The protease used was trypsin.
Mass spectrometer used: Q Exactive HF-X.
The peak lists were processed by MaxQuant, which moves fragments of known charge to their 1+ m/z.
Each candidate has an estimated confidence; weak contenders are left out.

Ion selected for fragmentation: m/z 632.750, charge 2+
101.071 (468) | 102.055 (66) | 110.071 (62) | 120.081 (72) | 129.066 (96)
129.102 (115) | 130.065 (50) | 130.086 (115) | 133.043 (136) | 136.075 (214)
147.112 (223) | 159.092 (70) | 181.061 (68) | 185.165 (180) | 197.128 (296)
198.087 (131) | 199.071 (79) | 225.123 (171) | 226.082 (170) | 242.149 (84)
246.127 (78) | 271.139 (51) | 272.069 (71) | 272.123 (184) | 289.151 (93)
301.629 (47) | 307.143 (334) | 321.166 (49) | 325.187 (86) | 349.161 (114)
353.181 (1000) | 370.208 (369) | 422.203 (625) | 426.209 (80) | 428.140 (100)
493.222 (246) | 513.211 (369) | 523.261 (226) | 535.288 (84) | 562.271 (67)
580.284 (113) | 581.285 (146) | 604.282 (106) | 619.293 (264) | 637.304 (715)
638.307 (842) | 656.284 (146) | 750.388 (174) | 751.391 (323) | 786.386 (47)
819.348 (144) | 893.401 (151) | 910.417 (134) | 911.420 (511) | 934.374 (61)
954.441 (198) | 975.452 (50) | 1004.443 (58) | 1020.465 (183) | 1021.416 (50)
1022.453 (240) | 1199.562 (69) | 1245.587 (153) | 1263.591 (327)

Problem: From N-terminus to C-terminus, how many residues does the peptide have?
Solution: 9 residues.

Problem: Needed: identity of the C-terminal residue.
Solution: That is lysine (K).

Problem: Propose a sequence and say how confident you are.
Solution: ENSDYYWC(+57.02)K (confidence 0.99)

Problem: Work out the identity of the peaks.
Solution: 102.055 [a1] | 129.102 [y1-H2O] | 130.086 [y1-NH3] | 133.043 [imm C(cam)] | 136.075 [imm Y] | 147.112 [y1] | 159.092 [imm W] | 226.082 [b2-H2O] | 307.143 [y2] | 428.140 [b4-H2O] | 493.222 [y3] | 656.284 [y4] | 819.348 [y5] | 934.374 [y6]

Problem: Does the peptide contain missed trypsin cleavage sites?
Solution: The peptide contains none.

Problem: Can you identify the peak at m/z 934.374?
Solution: The peak at m/z 934.374 is assigned to y6, which represents the last 6 residues (DYYWCK), charge 1+.

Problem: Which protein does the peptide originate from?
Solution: Uncharacterized protein LOC121397177 (LOC121397177, A0A8J1LJ90), residues 42 to 50 (other genes whose proteins hold it: 3).

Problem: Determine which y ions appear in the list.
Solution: y1, y2, y3, y4, y5 and y6.